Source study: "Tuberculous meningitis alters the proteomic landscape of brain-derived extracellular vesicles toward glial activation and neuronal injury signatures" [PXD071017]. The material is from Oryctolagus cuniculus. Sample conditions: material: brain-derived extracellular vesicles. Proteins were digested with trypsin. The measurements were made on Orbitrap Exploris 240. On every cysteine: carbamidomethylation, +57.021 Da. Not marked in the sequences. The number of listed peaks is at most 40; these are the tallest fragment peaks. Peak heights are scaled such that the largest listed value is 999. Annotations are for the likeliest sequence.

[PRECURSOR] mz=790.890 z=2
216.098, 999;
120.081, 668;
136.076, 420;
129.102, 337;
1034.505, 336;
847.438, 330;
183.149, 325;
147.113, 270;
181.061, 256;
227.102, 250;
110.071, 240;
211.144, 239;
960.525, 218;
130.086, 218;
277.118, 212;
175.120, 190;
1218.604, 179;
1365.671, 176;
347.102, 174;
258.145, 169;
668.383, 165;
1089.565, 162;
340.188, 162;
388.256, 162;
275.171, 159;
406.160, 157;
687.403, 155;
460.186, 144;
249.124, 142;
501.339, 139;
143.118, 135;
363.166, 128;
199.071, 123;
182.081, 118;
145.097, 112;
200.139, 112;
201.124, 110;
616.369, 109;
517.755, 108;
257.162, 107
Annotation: 120.081 immonium F; 129.102 y1-H2O; 130.086 y1-NH3; 147.113 y1; 199.071 b2-NH3; 216.098 b2; 249.124 internal FE-CO; 257.162 y2-H2O; 258.145 y2-NH3; 275.171 y2; 277.118 internal FE; 347.102 internal CAD; 363.166 b3; 388.256 y3; 406.160 internal FEE; 460.186 internal LCAD; 501.339 y4; 616.369 y5; 687.403 y6; 847.438 y7; 960.525 y8; 1089.565 y9; 1218.604 y10; 1365.671 y11
Best match: SQFEELCADLLQK
Confidence in the match: fairly confident
Runners-up: -
Molecular formula: C68H109N17O24S; Calculated mass: 1579.7552 Da; Explained intensity: 63%; Bond coverage: 11 of 12; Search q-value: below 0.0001; Neutral mass: 1579.765 Da